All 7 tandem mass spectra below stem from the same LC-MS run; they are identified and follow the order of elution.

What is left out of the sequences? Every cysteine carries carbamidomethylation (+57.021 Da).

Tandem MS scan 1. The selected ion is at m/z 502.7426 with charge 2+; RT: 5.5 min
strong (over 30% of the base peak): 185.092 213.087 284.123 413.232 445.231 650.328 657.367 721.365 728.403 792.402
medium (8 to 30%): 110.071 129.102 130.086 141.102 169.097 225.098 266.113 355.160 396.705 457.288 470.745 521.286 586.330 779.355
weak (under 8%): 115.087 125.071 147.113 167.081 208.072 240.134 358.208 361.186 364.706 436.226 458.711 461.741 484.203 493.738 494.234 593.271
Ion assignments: y1 +K = 147.113 | y4 +ARM[+15.9949] = 521.286 | y5 +E = 650.328 | y6 +A = 721.365 | y6^2 = 361.186 | y7 +A = 792.402 | y7^2 = 396.705 | y8^2 +P = 445.231 | b2 +DP = 213.087 | b3 +A = 284.123 | b4 +A = 355.160 | b5 +E = 484.203 | y1-H2O = 129.102 | y1-NH3 = 130.086 | y4-CH4SO = 457.288 | y5-CH4SO = 586.330 | y6-CH4SO = 657.367 | y7-CH4SO = 728.403 | y7-CH4SO^2 = 364.706 | y8-CH4SO^2 = 413.232 | y8-H2O^2 = 436.226 | b3-H2O = 266.113 | a2 = 185.092 | precursor-CH4SO^2 = 470.745 | precursor-H2O^2 = 493.738 | precursor-NH3^2 = 494.234 | int(PA-CO) = 141.102 | int(PA) = 169.097 | int(PAA) = 240.134
Assignment: DPAAEARM[+15.9949]K (prob. 0.99)

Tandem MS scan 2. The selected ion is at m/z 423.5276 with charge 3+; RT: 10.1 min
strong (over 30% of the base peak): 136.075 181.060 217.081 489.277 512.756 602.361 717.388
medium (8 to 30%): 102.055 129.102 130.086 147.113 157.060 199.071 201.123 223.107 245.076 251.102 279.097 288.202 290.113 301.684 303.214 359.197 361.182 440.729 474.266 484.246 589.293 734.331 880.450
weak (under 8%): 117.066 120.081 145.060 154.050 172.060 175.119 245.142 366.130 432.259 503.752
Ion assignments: y1 +K = 147.113 | y2 +R = 303.214 | y3 +E = 432.259 | y4 +G = 489.277 | y4^2 = 245.142 | y5 +L = 602.361 | y5^2 = 301.684 | y6 +D = 717.388 | y6^2 = 359.197 | y7 +Y = 880.450 | y7^2 = 440.729 | y8^2 +S = 484.246 | y9^2 +G = 512.756 | b2 +DE = 245.076 | y1-H2O = 129.102 | y1-NH3 = 130.086 | y9-H2O^2 = 503.752 | a2 = 217.081 | int(GS-CO) = 117.066 | int(GS) = 145.060 | int(SY-CO) = 223.107 | int(SY) = 251.102 | int(YD) = 279.097 | int(SYD) = 366.130 | imm. E = 102.055 | imm. Y = 136.075
Assignment: DEGSYDLGERK (prob. 0.99)

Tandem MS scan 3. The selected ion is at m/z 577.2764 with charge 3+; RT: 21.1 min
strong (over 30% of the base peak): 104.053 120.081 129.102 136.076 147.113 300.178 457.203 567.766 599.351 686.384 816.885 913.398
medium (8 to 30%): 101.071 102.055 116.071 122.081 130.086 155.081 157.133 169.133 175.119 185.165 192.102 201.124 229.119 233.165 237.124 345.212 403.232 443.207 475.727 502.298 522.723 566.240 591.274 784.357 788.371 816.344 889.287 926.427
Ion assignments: y1 +R = 175.119 | y3 +VE = 403.232 | y4 +V = 502.298 | y5 +P = 599.351 | y5^2 = 300.178 | y6 +S = 686.384 | y14^2 = 788.371 | y15^2 +G = 816.885 | b2 +PG = 155.081 | b8 = 784.357 | b9 +E = 913.398 | b9^2 = 457.203 | b10^2 +M = 522.723 | b11^2 +S = 566.240 | int(VE-CO) = 201.124 | int(VE) = 229.119 | imm. E = 102.055 | imm. M = 104.053
Assignment: PGTGRDEAEMSPVVER (prob. 0.99)

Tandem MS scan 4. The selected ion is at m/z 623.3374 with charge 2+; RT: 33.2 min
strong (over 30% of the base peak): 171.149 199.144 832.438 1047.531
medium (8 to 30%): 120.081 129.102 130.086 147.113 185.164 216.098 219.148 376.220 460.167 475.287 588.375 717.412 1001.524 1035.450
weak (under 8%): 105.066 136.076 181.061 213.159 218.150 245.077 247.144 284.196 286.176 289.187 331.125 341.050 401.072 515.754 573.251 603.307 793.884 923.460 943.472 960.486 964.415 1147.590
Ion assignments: y1 +K = 147.113 | y2 +A = 218.150 | y3 +A = 289.187 | y4 +S = 376.220 | y5 +V = 475.287 | y6 +I = 588.375 | y7 +E = 717.412 | y8 +D = 832.438 | y10 +SQ = 1047.531 | b2 +VV = 199.144 | b3 +S = 286.176 | y1-H2O = 129.102 | y1-NH3 = 130.086 | y9-NH3 = 943.472 | y10-NH3^2 = 515.754 | a2 = 171.149 | int(IV-CO) = 185.164 | int(IV) = 213.159 | int(SQ) = 216.098 | int(DE) = 245.077 | int(SQD) = 331.125 | int(SQDE) = 460.167
Assignment: VVSQDEIVSAAK (prob. 0.99)

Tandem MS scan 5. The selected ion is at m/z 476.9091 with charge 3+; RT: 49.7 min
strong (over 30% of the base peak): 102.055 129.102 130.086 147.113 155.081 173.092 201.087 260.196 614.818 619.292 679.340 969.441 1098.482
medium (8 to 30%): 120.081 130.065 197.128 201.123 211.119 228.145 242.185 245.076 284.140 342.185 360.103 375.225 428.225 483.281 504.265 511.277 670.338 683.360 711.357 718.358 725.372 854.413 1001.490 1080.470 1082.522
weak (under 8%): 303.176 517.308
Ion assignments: y1 +K = 147.113 | y2 +L = 260.196 | y3 +D = 375.225 | y4 +E = 504.265 | y5 +D = 619.292 | y6 +V = 718.358 | y8 +PW = 1001.490 | y10^2 +AR = 614.818 | y11^2 +E = 679.340 | b2 +AE = 201.087 | b4 +AR = 428.225 | b6 +PW = 711.357 | y1-H2O = 129.102 | y1-NH3 = 130.086 | y2-H2O = 242.185 | y11-H2O^2 = 670.338 | a2 = 173.092 | a6 = 683.360 | int(AR) = 228.145 | int(DE) = 245.076 | int(PW) = 284.140 | int(DED) = 360.103 | int(ARPW) = 511.277 | imm. E = 102.055
Assignment: AEARPWVDEDLK (prob. 0.99)

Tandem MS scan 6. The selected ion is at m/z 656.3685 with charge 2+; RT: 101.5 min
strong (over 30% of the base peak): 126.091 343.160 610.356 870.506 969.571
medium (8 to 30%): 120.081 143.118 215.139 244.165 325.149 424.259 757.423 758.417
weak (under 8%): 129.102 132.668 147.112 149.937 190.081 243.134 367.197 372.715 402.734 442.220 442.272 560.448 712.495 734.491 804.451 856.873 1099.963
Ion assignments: y1 +K = 147.112 | y2 +P = 244.165 | y6 = 610.356 | y7 +F = 757.423 | y8 +I = 870.506 | y9 +V = 969.571 | b3 +[+42.0106]-DGK = 343.160 | y1-H2O = 129.102 | y4-H2O = 424.259 | b3-H2O = 325.149 | int(PAPT) = 367.197 | imm. F = 120.081
Assignment: [+42.0106]-DGKVIFPAPTPK (prob. 0.95)

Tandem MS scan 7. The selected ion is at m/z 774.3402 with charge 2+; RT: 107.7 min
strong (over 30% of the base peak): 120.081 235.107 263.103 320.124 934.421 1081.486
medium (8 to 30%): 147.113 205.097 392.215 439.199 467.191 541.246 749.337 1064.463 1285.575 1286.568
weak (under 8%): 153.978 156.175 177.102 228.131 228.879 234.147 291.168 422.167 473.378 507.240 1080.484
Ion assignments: y1 +K = 147.113 | y2 +S = 234.147 | y3 +G = 291.168 | y4 +T = 392.215 | y5 +N[+0.9840] = 507.240 | y7 +NQ = 749.337 | y8^2 +Q = 439.199 | y9 +G = 934.421 | y10 +F = 1081.486 | y10^2 = 541.246 | y12 +GF = 1285.575 | b2 +DF = 263.103 | b3 +G = 320.124 | b4 +F = 467.191 | y10-NH3 = 1064.463 | a2 = 235.107 | int(FG-CO) = 177.102 | int(FG) = 205.097 | imm. F = 120.081 | y12 iso1 = 1286.568
Assignment: DFGFFGQNQN[+0.9840]TGSK (prob. 0.90); or DFGFFGQN[+0.9840]QNTGSK (prob. 0.05)
Too few site-determining ions to place the modification firmly.

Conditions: The origin of the sample is Homo sapiens. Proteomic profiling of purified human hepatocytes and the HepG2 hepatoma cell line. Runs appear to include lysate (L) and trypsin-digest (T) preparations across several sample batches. Conditions of this sample: method: Q Exactive, LC-MS/MS. Proteolytic enzyme: trypsin. Fragmentation by HCD.